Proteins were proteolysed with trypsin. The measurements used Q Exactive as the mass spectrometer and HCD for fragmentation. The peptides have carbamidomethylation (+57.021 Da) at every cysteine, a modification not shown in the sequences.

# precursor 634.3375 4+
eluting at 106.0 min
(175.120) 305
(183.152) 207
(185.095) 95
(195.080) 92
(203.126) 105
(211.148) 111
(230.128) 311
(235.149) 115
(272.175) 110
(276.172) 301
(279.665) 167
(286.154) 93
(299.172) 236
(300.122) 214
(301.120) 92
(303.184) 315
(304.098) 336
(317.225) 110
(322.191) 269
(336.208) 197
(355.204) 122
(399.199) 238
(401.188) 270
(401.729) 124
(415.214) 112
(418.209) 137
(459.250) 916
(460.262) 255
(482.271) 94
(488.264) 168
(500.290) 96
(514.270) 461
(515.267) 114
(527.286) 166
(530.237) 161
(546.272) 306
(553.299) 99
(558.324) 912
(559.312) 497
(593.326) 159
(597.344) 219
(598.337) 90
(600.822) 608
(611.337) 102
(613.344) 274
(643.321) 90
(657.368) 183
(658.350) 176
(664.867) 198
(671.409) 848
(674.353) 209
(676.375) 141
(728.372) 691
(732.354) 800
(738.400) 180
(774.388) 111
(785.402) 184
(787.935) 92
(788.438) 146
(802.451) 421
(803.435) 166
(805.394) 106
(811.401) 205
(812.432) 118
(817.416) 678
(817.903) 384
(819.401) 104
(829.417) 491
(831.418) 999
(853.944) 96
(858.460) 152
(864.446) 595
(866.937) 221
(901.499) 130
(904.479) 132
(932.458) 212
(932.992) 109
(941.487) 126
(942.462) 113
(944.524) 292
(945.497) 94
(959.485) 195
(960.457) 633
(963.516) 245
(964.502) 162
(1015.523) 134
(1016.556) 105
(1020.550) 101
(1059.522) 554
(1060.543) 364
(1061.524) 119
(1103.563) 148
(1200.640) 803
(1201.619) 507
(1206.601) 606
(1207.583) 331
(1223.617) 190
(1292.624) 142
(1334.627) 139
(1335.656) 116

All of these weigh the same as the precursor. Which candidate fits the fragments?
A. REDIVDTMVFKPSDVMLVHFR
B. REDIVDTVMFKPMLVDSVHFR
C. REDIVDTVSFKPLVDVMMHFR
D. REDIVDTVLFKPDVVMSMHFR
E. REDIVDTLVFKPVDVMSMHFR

A
Tally of matched b and y ions: 28 for A, 20 for B, 11 for C, 10 for D and 10 for E.

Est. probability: 0.99
Fragment assignments:
175.120 y1
185.095 int(PS)
230.128 y3^2+
276.172 int(FK)
279.665 y4^2+
286.154 b2
300.122 int(PSD)
322.191 y2
336.208 y5^2+
401.188 b3
401.729 y6^2+
415.214 b7^2+
459.250 y3
460.262 int(FKPS)
514.270 b4
530.237 int(PSDVM)
558.324 y4
600.822 y10^2+
613.344 b5
643.321 int(PSDVML)
664.867 y11^2+
671.409 y5
674.353 y17^3+
728.372 b6
738.400 y12^2+
785.402 y6-NH3
787.935 y13^2+
788.438 y13^2+ iso1
802.451 y6
811.401 b7-H2O
817.416 b14^2+
829.417 b7
866.937 b15^2+
901.499 y7
932.458 b16^2+
942.462 b8-H2O
960.457 b8
1016.556 y8
1059.522 b9
1103.563 y9
1200.640 y10
1206.601 b10